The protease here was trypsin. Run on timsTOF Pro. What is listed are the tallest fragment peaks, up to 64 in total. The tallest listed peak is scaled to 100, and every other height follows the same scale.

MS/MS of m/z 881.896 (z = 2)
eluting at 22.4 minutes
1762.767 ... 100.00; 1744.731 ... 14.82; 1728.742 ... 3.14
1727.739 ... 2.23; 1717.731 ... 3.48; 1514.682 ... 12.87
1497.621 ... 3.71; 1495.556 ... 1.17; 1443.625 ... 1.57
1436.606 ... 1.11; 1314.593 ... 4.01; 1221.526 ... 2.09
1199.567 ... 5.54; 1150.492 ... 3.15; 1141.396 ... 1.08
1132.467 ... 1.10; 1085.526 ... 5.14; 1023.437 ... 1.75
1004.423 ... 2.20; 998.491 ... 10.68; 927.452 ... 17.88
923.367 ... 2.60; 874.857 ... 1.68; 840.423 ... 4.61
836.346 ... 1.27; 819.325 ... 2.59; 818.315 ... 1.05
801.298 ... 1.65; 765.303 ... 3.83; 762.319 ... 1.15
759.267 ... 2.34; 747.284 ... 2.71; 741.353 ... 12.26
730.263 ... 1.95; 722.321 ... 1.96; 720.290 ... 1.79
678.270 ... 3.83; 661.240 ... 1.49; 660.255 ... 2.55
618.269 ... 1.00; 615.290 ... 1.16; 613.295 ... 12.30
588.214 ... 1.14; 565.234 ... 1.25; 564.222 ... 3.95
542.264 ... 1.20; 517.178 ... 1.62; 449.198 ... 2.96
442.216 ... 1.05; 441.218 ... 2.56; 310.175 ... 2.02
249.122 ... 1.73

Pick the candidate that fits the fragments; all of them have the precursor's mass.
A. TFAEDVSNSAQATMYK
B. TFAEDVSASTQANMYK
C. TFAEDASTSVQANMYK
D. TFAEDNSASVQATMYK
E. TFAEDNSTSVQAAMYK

Best fit: D

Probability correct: 99%
Assigned peaks: 310.175 y2; 441.218 y3; 542.264 y4; 613.295 y5; 741.353 y6; 840.423 y7; 927.452 y8; 998.491 y9; 1085.526 y10; 1199.567 y11; 1314.593 y12; 1443.625 y13; 722.321 y13²⁺; 1514.682 y14; 249.122 b2; 449.198 b4; 564.222 b5; 678.270 b6; 765.303 b7; 836.346 b8; 923.367 b9; 1150.492 b11; 1221.526 b12; 1497.621 y14-NH3; 660.255 b6-H2O; 661.240 b6-NH3; 747.284 b7-H2O; 818.315 b8-H2O; 819.325 b8-NH3; 1004.423 b10-H2O; 1132.467 b11-H2O; 1436.606 b14-NH3